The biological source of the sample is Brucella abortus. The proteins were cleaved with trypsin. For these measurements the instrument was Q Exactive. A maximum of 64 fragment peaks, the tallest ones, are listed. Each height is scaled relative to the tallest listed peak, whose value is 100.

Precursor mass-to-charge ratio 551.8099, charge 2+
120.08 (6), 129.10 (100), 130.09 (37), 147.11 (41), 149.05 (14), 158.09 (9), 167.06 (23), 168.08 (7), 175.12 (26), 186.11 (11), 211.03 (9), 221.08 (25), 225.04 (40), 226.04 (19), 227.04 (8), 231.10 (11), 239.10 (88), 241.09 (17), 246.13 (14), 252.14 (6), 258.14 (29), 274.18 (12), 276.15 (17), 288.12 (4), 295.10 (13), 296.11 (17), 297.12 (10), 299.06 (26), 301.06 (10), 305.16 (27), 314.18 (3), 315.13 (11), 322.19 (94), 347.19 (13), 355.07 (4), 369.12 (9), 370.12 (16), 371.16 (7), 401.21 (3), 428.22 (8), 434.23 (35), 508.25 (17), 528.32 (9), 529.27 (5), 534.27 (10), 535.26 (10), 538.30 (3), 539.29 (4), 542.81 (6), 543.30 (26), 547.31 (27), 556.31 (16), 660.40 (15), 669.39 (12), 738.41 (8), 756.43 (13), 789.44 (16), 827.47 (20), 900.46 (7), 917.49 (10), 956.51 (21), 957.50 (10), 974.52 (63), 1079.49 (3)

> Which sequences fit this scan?
KGQEILSAEK (0.99)

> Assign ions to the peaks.
y1+ 147.11
y2+ 276.15
y3+ 347.19
y4+ 434.23
y5+ 547.31
y6+ 660.40
y7+ 789.44
y8+ 917.49
y9+ 974.52
b3+ 314.18
b5+ 556.31
b6+ 669.39
b7+ 756.43
b8+ 827.47
b9+ 956.51
y1-H2O+ 129.10
y1-NH3+ 130.09
y2-H2O+ 258.14
y6-NH3++ 322.19
y8-NH3+ 900.46
b5-H2O+ 538.30
b5-NH3+ 539.29
b7-H2O+ 738.41
a5+ 528.32
parent-H2O++ 542.81
parent-NH3++ 543.30
internal SAE 288.12
internal GQE-H2O 297.12
internal GQE 315.13
internal LSAE 401.21
internal GQEI 428.22

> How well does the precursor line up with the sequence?
Calc. m/z 551.8088, error +2.0 ppm.

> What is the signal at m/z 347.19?
m/z 347.19 is identified as y3+, representing the last 3 residues (AEK), charge 1+.

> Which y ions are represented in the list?
y1, y2, y3, y4, y5, y6, y7, y8 and y9.